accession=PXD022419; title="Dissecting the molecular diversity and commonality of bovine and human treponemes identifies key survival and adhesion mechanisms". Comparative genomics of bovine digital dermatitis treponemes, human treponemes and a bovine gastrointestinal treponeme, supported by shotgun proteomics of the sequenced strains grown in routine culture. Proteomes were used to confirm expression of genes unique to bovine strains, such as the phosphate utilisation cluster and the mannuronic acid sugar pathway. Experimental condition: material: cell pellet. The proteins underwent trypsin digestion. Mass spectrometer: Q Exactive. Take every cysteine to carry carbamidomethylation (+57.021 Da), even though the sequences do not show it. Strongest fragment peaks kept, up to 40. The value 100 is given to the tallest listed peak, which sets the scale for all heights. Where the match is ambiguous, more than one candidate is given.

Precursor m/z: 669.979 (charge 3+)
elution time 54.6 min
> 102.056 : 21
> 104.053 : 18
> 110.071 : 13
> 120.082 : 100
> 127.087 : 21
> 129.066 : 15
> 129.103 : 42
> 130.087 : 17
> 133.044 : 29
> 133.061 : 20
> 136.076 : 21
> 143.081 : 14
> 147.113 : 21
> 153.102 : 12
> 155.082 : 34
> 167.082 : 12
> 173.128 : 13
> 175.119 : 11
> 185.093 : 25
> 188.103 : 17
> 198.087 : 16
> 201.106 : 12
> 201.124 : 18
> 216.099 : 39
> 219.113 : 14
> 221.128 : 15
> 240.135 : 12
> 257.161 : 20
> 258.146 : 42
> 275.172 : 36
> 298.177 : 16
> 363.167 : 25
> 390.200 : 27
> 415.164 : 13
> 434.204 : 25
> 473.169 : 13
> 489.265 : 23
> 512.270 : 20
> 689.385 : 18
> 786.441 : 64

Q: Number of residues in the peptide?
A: Peptide length = 18 residues.

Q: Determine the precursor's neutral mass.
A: 2006.915 Da, the result of (m/z minus 1.00728) times 3.

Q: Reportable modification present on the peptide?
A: No modification to report.

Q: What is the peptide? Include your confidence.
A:
1) NTFAVGPMEDCPSLVDQK (confident, 99%)

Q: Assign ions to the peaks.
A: imm(E) at 102.056 | imm(M) at 104.053 | imm(F) at 120.082 | internal GP-CO at 127.087 | y1-H2O+ at 129.103 | y1-NH3+ at 130.087 | imm(C(cam)) at 133.044 | y1+ at 147.113 | internal GP at 155.082 | internal PS-H2O at 167.082 | internal SL-CO at 173.128 | internal PS at 185.093 | a2+ at 188.103 | b2-H2O+ at 198.087 | internal SL at 201.124 | b2+ at 216.099 | internal FA at 219.113 | y2-H2O+ at 257.161 | y2-NH3+ at 258.146 | y2+ at 275.172 | internal PSL at 298.177 | b3+ at 363.167 | y3+ at 390.200 | internal GPME at 415.164 | b4+ at 434.204 | internal PMED at 473.169 | y4+ at 489.265 | internal PSLVD at 512.270 | y6+ at 689.385 | y7+ at 786.441

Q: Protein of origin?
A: Aspartate--tRNA ligase (aspS, A0A0B7GXJ0, Treponema phagedenis), residues 561 to 578.